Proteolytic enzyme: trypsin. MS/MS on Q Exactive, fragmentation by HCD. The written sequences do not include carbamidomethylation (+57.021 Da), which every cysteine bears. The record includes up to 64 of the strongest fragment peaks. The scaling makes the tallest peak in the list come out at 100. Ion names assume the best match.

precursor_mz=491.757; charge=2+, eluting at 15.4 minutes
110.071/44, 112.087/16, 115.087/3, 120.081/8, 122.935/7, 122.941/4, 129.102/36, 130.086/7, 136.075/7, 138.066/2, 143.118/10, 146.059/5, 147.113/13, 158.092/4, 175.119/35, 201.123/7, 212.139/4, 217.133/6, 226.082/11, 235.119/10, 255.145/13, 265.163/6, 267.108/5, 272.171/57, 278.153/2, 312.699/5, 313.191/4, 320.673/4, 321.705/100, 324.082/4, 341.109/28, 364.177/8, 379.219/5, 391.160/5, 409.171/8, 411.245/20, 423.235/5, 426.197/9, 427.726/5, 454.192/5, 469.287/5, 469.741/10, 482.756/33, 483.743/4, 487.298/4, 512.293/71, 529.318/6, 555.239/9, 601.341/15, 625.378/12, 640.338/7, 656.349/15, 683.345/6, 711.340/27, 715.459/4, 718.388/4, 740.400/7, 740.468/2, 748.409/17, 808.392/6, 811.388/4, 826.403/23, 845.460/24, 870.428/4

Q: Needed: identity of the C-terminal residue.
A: R = arginine.

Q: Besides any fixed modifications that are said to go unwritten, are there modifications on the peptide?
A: Yes, the peptide has cyclisation to pyroglutamate on the N-terminus.

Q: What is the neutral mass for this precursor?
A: Using (m/z − 1.00728) × 2, the mass is 981.499 Da.

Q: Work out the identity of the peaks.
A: 175.119 -> y1 +R; 272.171 -> y2 +P; 529.318 -> y4 +TR; 265.163 -> y4++; 321.705 -> y5++ +L; 379.219 -> y6++ +D; 226.082 -> b2 +[-17.0265]-QN; 341.109 -> b3 +D; 454.192 -> b4 +L; 555.239 -> b5 +T; 711.340 -> b6 +R; 808.392 -> b7 +P; 158.092 -> y1-NH3; 255.145 -> y2-NH3; 411.245 -> y3-NH3; 512.293 -> y4-NH3; 625.378 -> y5-NH3; 312.699 -> y5-H2O++; 313.191 -> y5-NH3++; 740.400 -> y6-NH3; 427.726 -> y7-NH3++; 324.082 -> b3-NH3; 426.197 -> a4; 683.345 -> a6; 112.087 -> imm(R-NH3)

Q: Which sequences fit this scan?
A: [-17.0265]-QNDLTRPR
How sure: 99%